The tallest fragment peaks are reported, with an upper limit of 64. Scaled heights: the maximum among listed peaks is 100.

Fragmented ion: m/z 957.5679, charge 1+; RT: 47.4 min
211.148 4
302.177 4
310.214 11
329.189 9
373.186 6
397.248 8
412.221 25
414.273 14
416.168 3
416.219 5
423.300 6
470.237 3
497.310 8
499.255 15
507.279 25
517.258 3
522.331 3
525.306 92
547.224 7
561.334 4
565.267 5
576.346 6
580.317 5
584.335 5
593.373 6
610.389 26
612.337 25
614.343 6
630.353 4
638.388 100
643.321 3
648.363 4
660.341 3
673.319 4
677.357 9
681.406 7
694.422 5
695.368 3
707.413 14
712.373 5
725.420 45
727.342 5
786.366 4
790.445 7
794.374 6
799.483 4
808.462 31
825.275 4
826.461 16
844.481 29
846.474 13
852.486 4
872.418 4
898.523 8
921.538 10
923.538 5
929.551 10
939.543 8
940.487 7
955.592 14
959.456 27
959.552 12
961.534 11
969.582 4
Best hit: IPVSQISTI
Chance of being right: 99%
Modified residues: none
Chemical formula: C43H76N10O14
Theoretical neutral mass: 956.5542 Da
Error: +6.7 ppm
Cleavages seen: 8 of 8
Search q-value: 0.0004
Taxon: Homo sapiens
Measured neutral mass: 956.561 Da
Matched peaks: y5 561.334, y6 648.363, y8 844.481, b2 211.148, b3 310.214, b4 397.248, b5 525.306, b6 638.388, b7 725.420, b8 826.461, y3-H2O 302.177, y6-H2O 630.353, b7-H2O 707.413, b8-H2O 808.462, a5 497.310, a6 610.389, precursor-H2O 939.543, internal-SQI 329.189, internal-PVSQ 412.221, internal-SQIS 416.219, internal-PVSQIS 612.337

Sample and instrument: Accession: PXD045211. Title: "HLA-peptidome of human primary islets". Source species: Homo sapiens. Experimental condition: material: pancreatic islets; clinical group: non-diabetic donor; treatment: none (untreated); extract: HLA class I-bound peptides (W6/32 immunoprecipitation). The peptides under study were measured in the absence of a protease digestion step. The data come from timsTOF SCP.